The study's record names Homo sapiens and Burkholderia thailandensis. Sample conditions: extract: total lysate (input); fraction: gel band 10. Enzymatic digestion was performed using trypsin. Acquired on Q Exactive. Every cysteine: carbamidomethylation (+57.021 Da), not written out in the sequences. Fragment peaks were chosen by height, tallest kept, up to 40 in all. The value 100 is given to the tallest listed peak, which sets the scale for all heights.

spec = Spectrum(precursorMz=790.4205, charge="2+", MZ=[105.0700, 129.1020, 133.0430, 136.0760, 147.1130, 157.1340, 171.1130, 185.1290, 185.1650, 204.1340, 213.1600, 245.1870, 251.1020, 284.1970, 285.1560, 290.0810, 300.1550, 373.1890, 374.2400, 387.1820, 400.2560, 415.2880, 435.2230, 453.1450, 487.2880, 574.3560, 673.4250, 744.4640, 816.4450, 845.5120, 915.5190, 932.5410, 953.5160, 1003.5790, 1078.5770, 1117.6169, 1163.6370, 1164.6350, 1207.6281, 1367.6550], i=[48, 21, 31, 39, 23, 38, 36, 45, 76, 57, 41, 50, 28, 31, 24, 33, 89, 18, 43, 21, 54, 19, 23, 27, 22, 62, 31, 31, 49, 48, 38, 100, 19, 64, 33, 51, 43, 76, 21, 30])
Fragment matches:
mz,ion
147.11,y(1) +K
204.13,y(2) +G
374.24,y(4) +GL
574.36,y(6) +SL
673.43,y(7) +V
744.46,y(8) +A
845.51,y(9) +T
932.54,y(10) +S
1003.58,y(11) +A
1117.62,y(12) +N
185.13,b(2) +LA
300.16,b(3) +D
129.10,y(1)-18
915.52,y(10)-17
157.13,a(2)
171.11,AV internal
284.20,LGL internal
136.08,imm Y
Top hit: LADYNASTAVSLGLGK
Confidence: firm, 99%
Runners-up: none
Mods: none | Formula: C69H114N18O24 | Monoisotopic mass: 1578.8253 Da | Error: +0.7 ppm | Backbone bonds with an ion: 12 of 15 | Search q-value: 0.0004 | Protein match: Rap1a immunity protein domain-containing protein (C7S16_1008, A0AAW9D7E4) | Residues: 95-110 | Precursor neutral mass: 1578.826 Da